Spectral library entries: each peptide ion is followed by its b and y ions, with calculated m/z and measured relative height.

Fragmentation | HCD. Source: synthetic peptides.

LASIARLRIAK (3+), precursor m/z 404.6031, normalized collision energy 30
147.11   0.050 (y1)
185.13   0.060 (b2)
218.15   0.180 (y2)
244.17   0.010 (y4 2+)
300.71   0.030 (y5 2+)
306.70   0.320 (b6 2+)
331.23   0.140 (y3)
363.24   0.130 (b7 2+)
385.24   0.050 (b4)
414.28   0.010 (y7 2+)
441.29   0.350 (b8 2+)
470.82   0.030 (y8 2+)
487.34   0.290 (y4)
497.83   1.000 (b9 2+)
514.34   0.650 (y9 2+)
533.35   0.160 (b10 2+)
549.86   1.000 (y10 2+)
600.42   0.250 (y5)
756.52   0.030 (y6)

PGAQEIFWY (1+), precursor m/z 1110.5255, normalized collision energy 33
155.08   0.120 (b2)
226.12   0.250 (b3)
354.18   0.620 (b4)
483.22   1.000 (b5)
596.30   0.400 (b6)
743.37   0.180 (b7)
929.45   0.050 (b8)

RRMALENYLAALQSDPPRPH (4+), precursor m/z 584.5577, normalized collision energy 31
156.08   0.290 (y1)
253.13   0.110 (y2)
253.65   0.010 (y4 2+)
302.17   0.520 (y5 2+)
359.69   0.020 (y6 2+)
379.21   0.020 (b6 2+)
383.21   0.030 (b9 3+)
406.89   0.040 (b10 3+)
409.23   0.020 (y3)
430.56   0.020 (b11 3+)
436.23   0.030 (b7 2+)
506.28   0.220 (y4)
517.76   0.160 (b8 2+)
574.31   0.200 (b9 2+)
578.30   0.050 (b15 3+)
603.34   0.860 (y5)
609.82   0.490 (b10 2+)
645.34   1.000 (b11 2+)
701.88   0.400 (b12 2+)
718.36   0.060 (y6)
727.38   0.010 (b19 3+)
765.91   0.110 (b13 2+)
805.40   0.140 (y7)
809.43   0.020 (b14 2+)
866.94   0.230 (b15 2+)
933.45   0.050 (y8)

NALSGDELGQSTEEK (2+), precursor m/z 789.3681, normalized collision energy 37
147.11   0.100 (y1)
186.09   1.000 (b2)
276.16   0.210 (y2)
299.17   0.710 (b3)
386.20   0.070 (b4)
405.20   0.090 (y3)
506.25   0.250 (y4)
558.25   0.030 (b6)
593.28   0.520 (y5)
687.29   0.070 (b7)
721.34   0.100 (y6)
778.36   0.650 (y7)
891.44   0.270 (y8)
1020.48   0.140 (y9)
1135.51   0.080 (y10)
1192.53   0.220 (y11)
1279.56   0.380 (y12)
1392.65   0.060 (y13)

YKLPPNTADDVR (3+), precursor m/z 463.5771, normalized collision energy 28
175.12   0.130 (y1)
251.65   0.010 (b4 2+)
274.19   1.000 (y2)
288.14   0.020 (y5 2+)
292.17   0.280 (b2)
300.18   0.030 (b5 2+)
338.67   0.050 (y6 2+)
357.20   0.050 (b6 2+)
389.21   0.230 (y3)
405.25   0.200 (b3)
407.73   0.080 (b7 2+)
443.25   0.040 (b8 2+)
444.21   0.080 (y8 2+)
492.74   0.340 (y9 2+)
502.30   0.160 (b4)
504.24   0.870 (y4)
549.28   0.060 (y10 2+)
575.28   0.630 (y5)
676.33   0.380 (y6)
713.40   0.150 (b6)
790.37   0.120 (y7)
814.45   0.060 (b7)
887.42   0.110 (y8)